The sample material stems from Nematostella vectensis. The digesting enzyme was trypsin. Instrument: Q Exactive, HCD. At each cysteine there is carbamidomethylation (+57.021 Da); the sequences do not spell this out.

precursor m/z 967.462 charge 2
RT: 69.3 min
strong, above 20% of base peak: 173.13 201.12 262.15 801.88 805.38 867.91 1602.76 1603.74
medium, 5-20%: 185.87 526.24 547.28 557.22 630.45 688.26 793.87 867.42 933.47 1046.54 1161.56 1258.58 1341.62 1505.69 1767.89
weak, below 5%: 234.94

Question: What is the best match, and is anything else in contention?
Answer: SIMPSQEDIKEEAVDSR
ID confidence: firm

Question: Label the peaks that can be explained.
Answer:
| m/z | ion |
|---|---|
| 173.13 | a2 |
| 201.12 | b2 |
| 262.15 | y2 |
| 547.28 | y5 |
| 557.22 | PSQED internal |
| 801.88 | y14^2 |
| 805.38 | y7 |
| 867.42 | y15^2 |
| 933.47 | y8 |
| 1046.54 | y9 |
| 1161.56 | y10 |
| 1258.58 | b11 |
| 1505.69 | y13 |
| 1602.76 | y14 |

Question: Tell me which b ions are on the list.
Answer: b2 and b11.